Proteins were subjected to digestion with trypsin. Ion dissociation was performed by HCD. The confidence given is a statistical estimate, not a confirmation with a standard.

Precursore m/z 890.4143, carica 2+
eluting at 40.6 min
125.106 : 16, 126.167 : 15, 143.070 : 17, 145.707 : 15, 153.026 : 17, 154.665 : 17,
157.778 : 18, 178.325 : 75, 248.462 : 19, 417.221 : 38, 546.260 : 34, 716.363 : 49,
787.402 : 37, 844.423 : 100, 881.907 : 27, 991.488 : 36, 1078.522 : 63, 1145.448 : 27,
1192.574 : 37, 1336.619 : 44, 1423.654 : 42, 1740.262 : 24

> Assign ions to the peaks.
417.221 y5 | 546.260 y6 | 716.363 y8 | 787.402 y9 | 844.423 y10 | 991.488 y11 | 1078.522 y12 | 1192.574 y13 | 1336.619 y15 | 1423.654 y16 | 881.907 precursor-NH3 2+

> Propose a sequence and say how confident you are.
LNESGSNSFGAAVEGGGAR (confidence 99%)

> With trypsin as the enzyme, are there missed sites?
None were missed.

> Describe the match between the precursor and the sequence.
From the calculated m/z, 890.4165, an error of -2.4 ppm follows.

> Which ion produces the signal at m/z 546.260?
Assignment for m/z 546.260: y6, i.e. the last 6 residues (EGGGAR), charge 1+.